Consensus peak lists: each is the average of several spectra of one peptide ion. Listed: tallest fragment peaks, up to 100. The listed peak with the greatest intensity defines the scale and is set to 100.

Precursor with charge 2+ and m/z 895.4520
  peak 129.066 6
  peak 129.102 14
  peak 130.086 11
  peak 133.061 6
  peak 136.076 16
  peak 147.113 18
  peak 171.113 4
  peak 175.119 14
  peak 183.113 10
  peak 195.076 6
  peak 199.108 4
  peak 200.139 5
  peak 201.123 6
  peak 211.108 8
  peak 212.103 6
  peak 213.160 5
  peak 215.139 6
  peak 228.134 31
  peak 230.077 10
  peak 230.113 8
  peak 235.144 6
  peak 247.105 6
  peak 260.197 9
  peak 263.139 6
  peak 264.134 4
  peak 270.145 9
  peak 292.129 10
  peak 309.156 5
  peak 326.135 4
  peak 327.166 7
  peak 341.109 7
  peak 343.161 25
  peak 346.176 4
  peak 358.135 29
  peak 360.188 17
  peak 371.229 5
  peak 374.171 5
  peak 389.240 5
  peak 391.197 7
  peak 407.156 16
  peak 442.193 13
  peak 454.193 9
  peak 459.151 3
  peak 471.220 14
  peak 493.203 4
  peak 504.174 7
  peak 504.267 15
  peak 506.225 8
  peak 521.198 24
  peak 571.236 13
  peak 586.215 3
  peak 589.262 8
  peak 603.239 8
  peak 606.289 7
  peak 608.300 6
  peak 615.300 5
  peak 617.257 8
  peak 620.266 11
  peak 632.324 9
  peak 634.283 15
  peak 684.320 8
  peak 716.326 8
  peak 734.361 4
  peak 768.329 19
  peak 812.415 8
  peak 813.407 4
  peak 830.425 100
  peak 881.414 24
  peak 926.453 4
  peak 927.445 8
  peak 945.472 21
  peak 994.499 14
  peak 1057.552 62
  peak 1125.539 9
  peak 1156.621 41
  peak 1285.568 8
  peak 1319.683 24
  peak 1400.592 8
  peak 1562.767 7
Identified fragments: 830.43 y7, 1156.62 y10, 228.13 b2, 358.14 NDQ internal, 343.16 b3, 521.20 NDQY internal, 1319.68 y11, 147.11 y1, 407.16 DQY internal, 136.08 immonium Y, 504.27 y4, 634.28 b5, 471.22 b4, 129.10 y1-H2O, 442.19 PTQD internal, 571.24 PTQDE internal, 130.09 y1-NH3, 230.08 ND internal, 292.13 QY internal, 632.32 y5, 260.20 y2, 454.19 b4-NH3, 230.11 TQ internal, 617.26 b5-NH3, 812.42 y7-H2O, 211.11 b2-NH3, 684.32 PTQDEL internal, 716.33 b6-NH3, 506.23 DQYV internal, 927.45 y8-NH3, 606.29 a5, 1562.77 y13, 327.17 PTQ internal, 391.20 QYV internal, 263.14 YV internal, 212.10 NP internal, 235.14 YV-CO internal, 213.16 VL internal, 615.30 y5-NH3, 309.16 PTQ-H2O internal, 389.24 y3, 200.14 a2, 371.23 y3-H2O, 326.14 b3-NH3, 199.11 PT internal, 171.11 PT-CO internal, 813.41 y7-NH3, 264.13 QY-CO internal, 926.45 y8-H2O
Peptide call: INDQYVLNPTQDELK, confident, 99%
Modifications: none
Formula: C78H124N20O28
Explained intensity: 66%

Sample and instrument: The sample was prepared from Escherichia coli. The fragments were produced by HCD.